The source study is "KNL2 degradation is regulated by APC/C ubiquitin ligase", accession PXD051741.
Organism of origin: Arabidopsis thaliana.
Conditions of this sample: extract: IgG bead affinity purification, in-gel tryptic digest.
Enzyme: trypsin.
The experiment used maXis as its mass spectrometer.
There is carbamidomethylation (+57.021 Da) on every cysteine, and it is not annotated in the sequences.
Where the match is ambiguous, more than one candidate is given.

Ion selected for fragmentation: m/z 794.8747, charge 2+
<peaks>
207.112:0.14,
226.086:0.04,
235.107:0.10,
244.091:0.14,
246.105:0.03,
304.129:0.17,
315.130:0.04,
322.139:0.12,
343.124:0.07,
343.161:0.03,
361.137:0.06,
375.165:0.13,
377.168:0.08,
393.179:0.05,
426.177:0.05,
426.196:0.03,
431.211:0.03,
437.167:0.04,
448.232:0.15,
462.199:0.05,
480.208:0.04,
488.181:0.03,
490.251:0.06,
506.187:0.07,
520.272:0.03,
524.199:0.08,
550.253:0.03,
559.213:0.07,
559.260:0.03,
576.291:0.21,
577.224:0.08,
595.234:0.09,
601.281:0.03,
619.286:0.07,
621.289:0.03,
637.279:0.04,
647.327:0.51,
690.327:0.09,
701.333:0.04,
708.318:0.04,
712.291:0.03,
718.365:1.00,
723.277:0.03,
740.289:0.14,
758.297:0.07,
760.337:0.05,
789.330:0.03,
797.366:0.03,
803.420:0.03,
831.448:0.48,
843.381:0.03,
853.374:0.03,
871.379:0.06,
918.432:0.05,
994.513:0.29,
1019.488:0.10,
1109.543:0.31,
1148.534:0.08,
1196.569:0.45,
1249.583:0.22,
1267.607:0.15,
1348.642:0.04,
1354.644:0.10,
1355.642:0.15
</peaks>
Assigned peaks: 718.365 = y6, 647.327 = y5, 831.448 = y7, 1196.569 = y10, 1109.543 = y9, 994.513 = y8, 576.291 = y4, 304.129 = b3-H2O, 1267.607 = y11, 1355.642 = y12 13C, 448.232 = y3, 207.112 = a2, 740.289 = b7-H2O, 375.165 = b4-H2O, 322.139 = b3, 235.107 = b2, 1354.644 = y12, 595.234 = b6, 577.224 = b6-H2O, 758.297 = b7, 871.379 = b8, 361.137 = internal SASD, 393.179 = b4, 462.199 = b5-H2O, 701.333 = y6-NH3, 480.208 = b5, 437.167 = internal ASDY, 853.374 = b8-H2O, 559.260 = y4-NH3, 843.381 = a8
Best candidate: SFSASDYIAAQCLR
Estimated probability: 0.99
Other contenders: n/a
Molecular formula: C68H105N19O23S | Monoisotopic mass: 1587.7351 Da | Cleavages seen: 10 of 13 | Residues whose order the peaks leave open: S1-F2, C12-R14